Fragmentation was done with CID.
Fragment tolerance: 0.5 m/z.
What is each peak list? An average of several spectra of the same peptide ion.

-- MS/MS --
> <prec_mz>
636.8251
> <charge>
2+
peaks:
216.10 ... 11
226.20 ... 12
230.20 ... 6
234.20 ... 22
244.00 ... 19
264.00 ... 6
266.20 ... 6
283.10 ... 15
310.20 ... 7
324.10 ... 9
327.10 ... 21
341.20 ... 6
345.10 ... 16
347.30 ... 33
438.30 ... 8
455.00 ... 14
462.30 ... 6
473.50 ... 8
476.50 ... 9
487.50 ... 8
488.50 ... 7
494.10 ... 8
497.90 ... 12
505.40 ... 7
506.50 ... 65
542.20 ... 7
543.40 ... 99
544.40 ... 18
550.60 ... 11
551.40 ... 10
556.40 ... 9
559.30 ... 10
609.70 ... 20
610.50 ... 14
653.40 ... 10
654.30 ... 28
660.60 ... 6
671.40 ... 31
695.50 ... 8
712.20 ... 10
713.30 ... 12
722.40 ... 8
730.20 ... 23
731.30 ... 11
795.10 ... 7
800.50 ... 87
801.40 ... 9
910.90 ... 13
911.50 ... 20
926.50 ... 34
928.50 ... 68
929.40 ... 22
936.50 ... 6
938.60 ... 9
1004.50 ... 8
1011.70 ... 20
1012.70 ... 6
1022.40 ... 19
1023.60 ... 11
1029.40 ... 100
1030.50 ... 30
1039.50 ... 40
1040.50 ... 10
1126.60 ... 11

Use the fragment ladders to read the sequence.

Precursor: m/z 636.8251; charge: 2+; neutral mass: 1271.636 Da.

y series from the C-terminal end, starting value H2O + H+ (19.018):
y2 234.20: +215.18 = maybe K/Q + S, or N + T; order not shown
y3 347.30: +113.10 = L/I
y5 543.40: +196.10 = maybe P + V; order not shown
y6 671.40: +128.00 = K/Q
y7 800.50: +129.10 = E
y8 928.50: +128.00 = K/Q
y9 1029.40: +100.90 = T
Step from the final y ion to the whole peptide (MH+): 243.24 = maybe D + K/Q, or E + N, or G + W, or R + S; order not shown

The b ions, taken from the N-terminus, build up from a proton (1.007):
b2 244.00: +242.99 = maybe D + K/Q, or E + N, or G + W, or R + S; order not shown
b3 345.10: +101.10 = T
b ion 730.20: +385.10 = unidentified residues
b ion 926.50: +196.30 = maybe P + V; order not shown
b ion 1039.50: +113.00 = L/I
b ion 1126.60: +87.10 = S
The whole peptide (MH+ - H2O) lies 128.03 above the last b ion, matching K/Q

What the steps support is <242.99>T(K/Q)E(K/Q)<196.30>LS(K/Q); they leave the rest open. Leu and Ile weigh the same, so both are written L.

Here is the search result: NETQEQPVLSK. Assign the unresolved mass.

- NE: calculated 243.086, observed 242.99
- PV: calculated 196.121, observed 196.30
Whole peptide: calculated 1271.636 Da, measured 1271.636.

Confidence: very strong
Annotated peaks: a2 or y2-H2O = 216.10 | b2-H2O = 226.20 | y2 = 234.20 | b2 = 244.00 | b3-H2O = 327.10 | b3 = 345.10 | y3 = 347.30 | y9-H2O++ = 506.50 | y5 = 543.40 | y5 iso1 = 544.40 | y6-H2O = 653.40 | y6-NH3 = 654.30 | y6 = 671.40 | b6-H2O = 712.20 | b6-NH3 = 713.30 | b6 = 730.20 | b6 iso1 = 731.30 | y7 = 800.50 | y7 iso1 = 801.40 | y8-NH3 = 911.50 | b8 = 926.50 | y8 = 928.50 | y8 iso1 = 929.40 | b9-NH3 = 1022.40 | b9-NH3 iso1 = 1023.60 | y9 = 1029.40 | y9 iso1 = 1030.50 | b9 = 1039.50 | b9 iso1 = 1040.50 | b10 = 1126.60